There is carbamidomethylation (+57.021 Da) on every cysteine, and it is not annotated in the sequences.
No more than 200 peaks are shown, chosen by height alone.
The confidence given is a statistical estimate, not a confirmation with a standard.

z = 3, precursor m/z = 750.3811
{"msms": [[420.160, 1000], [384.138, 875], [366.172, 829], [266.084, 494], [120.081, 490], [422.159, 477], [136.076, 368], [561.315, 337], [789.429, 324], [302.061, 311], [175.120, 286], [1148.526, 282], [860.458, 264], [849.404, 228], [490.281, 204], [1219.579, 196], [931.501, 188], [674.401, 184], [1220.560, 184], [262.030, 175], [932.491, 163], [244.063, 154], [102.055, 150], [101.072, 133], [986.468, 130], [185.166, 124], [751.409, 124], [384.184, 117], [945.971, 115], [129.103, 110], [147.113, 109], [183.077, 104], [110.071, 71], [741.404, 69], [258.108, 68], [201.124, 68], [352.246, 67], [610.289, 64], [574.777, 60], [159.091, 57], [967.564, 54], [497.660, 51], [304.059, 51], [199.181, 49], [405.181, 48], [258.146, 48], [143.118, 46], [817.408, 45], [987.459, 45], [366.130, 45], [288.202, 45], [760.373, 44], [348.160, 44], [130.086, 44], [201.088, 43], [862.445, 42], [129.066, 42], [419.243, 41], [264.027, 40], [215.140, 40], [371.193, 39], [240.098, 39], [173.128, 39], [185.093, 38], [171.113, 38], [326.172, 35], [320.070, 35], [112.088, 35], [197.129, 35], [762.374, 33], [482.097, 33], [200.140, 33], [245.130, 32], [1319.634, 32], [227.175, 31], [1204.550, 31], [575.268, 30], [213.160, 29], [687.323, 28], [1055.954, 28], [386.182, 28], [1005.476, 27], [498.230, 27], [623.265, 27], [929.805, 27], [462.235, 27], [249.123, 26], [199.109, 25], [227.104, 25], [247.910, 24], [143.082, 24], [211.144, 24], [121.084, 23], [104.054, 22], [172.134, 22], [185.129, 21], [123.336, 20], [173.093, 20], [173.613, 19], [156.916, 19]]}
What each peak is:
ion	m/z
y1 +R	175.12
y2 +L	288.20
y3 +M	419.24
y4 +A	490.28
y5 +A	561.32
y6 +L	674.40
y7 +D	789.43
y8 +A	860.46
y9 +A	931.50
b3 +(pyro)-QLT	326.17
b11	1148.53
b11++	574.78
b12 +A	1219.58
b12++	610.29
a2	197.13
int. AAD	258.11
int. AADL	371.19
Imm-Q	101.07
Imm-M	104.05
Imm-H	110.07
Imm-R-NH3	112.09
Rank 1: (pyro)-QLTLGNNHATDAVAADLAAMLR (confidence 99%)
Chemical formula: C95H157N29O32S | Precursor error: -2.5 ppm | Bonds covered: 12 of 21 | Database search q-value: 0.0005 | Protein's organism: Trypanosoma brucei | Measured neutral mass: 2248.121 Da

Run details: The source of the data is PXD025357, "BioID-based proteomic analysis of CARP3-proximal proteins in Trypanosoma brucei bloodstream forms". The sample was prepared from Trypanosoma brucei. Sample details: material: cells; time: bloodstream form. Protein cleavage by trypsin. The peptides were measured on Q Exactive. Fragments with a clear isotope pattern were recalculated as singly charged ions.